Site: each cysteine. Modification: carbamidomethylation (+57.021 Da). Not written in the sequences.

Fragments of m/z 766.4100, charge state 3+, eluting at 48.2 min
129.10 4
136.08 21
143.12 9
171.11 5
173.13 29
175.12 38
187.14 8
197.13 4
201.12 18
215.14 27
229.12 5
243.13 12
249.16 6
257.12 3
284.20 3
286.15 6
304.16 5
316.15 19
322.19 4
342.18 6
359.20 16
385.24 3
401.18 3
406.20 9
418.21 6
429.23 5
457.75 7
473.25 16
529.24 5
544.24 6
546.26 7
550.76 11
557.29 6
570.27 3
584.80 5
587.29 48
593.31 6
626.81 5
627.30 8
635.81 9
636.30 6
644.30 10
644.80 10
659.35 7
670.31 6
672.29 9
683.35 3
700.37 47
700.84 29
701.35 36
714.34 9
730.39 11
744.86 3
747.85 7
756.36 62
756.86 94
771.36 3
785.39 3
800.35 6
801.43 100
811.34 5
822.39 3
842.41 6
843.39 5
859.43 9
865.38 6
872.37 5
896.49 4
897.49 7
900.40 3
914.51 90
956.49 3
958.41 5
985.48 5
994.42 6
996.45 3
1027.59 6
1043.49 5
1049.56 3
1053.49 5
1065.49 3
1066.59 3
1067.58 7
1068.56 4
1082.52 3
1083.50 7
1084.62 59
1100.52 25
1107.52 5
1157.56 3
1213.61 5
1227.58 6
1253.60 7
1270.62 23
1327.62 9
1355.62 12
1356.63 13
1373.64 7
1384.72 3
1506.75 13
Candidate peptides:
- SIDLQKEDNGIGILTLNNPSR (secure)
Mods: none
Share of listed intensity explained: 55%
Source protein: Ethylmalonyl-CoA decarboxylase (ECHDC1, Q9NTX5)
Protein positions: 54-74
Neutral mass: 2296.208 Da
Matched peaks: 143.12 -> GI-CO internal | 171.11 -> GI internal | 173.13 -> a2 | 175.12 -> y1 | 187.14 -> LT-CO internal | 197.13 -> LT-H2O internal | 201.12 -> b2 | 215.14 -> LT internal | 229.12 -> ID internal | 284.20 -> IGI internal | 316.15 -> b3 | 342.18 -> y3-NH3 | 359.20 -> y3 | 385.24 -> GILT internal | 429.23 -> b4 | 457.75 -> y8(2+) | 473.25 -> y4 | 550.76 -> b10(2+) | 557.29 -> b5 | 570.27 -> y5-NH3 | 587.29 -> y5 | 626.81 -> b12-H2O(2+) | 627.30 -> b12-NH3(2+) | 683.35 -> y6-NH3 | 700.37 -> y6 | 801.43 -> y7 | 896.49 -> y8-H2O | 897.49 -> y8-NH3 | 914.51 -> y8 | 1027.59 -> y9 | 1043.49 -> b9 | 1067.58 -> y10-NH3 | 1082.52 -> b10-H2O | 1083.50 -> b10-NH3 | 1084.62 -> y10 | 1100.52 -> b10 | 1213.61 -> b11 | 1253.60 -> b12-NH3 | 1270.62 -> b12

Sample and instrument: The sample was taken from Homo sapiens. Fragmentation | HCD.